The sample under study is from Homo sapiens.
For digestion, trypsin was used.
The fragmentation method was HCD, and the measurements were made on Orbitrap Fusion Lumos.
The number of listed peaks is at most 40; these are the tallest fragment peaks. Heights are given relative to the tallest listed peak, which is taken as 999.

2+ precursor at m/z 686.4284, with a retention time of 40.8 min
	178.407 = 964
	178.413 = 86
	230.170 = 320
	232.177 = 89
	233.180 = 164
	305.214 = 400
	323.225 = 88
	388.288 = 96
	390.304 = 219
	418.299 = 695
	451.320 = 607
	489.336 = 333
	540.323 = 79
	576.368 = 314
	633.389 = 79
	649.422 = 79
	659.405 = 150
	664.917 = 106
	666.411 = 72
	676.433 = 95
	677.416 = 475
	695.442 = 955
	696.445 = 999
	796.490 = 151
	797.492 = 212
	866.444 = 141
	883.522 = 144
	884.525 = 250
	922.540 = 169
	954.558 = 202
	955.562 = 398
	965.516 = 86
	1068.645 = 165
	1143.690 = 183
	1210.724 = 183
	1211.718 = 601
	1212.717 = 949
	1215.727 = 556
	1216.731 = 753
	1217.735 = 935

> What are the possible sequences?
#1 (+304.21)-LASTPFK(+304.21) (0.95)

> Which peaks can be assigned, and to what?
y1 at 451.320; y3 at 695.442; y4 at 796.490; y5 at 883.522; y6 at 954.558; b1 at 418.299; b2 at 489.336; b3 at 576.368; b4 at 677.416; b4-H2O at 659.405; a1 at 390.304; a4 at 649.422; intact tag at 305.214

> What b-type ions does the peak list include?
b1, b2, b3 and b4.

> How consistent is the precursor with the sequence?
m/z calculated: 686.4282. Resulting error: +0.3 ppm.

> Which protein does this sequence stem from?
Lamina-associated polypeptide 2, isoform alpha (TMPO, P42166), residues 668 to 674.